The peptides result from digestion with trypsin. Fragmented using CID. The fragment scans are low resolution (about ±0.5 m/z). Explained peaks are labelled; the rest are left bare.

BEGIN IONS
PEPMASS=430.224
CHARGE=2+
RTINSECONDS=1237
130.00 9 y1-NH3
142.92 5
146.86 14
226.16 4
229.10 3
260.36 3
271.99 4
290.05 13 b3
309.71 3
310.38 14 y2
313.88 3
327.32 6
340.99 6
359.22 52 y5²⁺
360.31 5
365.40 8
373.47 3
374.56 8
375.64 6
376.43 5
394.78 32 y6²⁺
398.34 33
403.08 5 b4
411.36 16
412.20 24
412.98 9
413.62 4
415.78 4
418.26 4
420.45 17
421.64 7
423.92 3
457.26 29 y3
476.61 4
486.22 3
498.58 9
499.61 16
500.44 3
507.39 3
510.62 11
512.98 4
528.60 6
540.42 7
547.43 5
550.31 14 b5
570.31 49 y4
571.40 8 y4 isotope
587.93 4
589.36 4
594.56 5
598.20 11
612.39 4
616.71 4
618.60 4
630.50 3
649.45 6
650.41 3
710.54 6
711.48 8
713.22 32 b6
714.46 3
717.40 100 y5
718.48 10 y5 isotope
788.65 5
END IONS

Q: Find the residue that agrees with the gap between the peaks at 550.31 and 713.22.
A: Between the peaks lies a gap of 162.91, matching tyrosine (Y), for which the residue mass is 163.06.

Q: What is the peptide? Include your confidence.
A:
1. AAM(+15.99)IFYK	99%

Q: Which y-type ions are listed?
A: y2, y3, y4, y5 and y6.

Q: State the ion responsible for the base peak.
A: mz=717.40; ion=y5; description=the last 5 residues (MIFYK), charge 1+

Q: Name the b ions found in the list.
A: b3, b4, b5 and b6.